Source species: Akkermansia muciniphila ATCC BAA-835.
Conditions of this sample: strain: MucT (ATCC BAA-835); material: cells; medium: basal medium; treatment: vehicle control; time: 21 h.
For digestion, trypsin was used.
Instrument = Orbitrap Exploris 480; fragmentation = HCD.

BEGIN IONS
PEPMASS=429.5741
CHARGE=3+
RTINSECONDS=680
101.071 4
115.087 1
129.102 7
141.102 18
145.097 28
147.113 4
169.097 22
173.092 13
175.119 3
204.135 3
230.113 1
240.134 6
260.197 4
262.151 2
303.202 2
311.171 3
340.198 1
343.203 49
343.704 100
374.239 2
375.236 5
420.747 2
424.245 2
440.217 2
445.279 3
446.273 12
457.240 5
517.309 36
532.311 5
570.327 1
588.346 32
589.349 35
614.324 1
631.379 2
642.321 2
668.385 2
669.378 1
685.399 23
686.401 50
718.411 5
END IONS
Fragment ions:
- b3, 343.203
- y1-H2O, 129.102
- b4, 457.240
- y6, 532.311
- y1, 147.113
- y2, 204.135
- y5, 445.279
- b6, 642.321
- y4, 374.239
- y3, 303.202
- b4-NH3, 440.217
- a6, 614.324
Candidate sequences:
#1 VDKNANISAAVGK (99%)
Modified residues: none | Formula: C54H95N17O19 | Theoretical neutral mass: 1285.6990 Da | Backbone bonds with an ion: 9 of 12 | Protein: Large ribosomal subunit protein uL1 (rplA, B2UQY5) | Species: Akkermansia muciniphila | Order not shown by the fragments: V1-K3, A5-N6
Likely also present: TAPAAALSR, 2+, precursor 429.25. Ions: b2 173.092, y1 175.119, y2 262.151, y3 375.236, y4 446.273, y5 517.309, y6 588.346, y7 685.399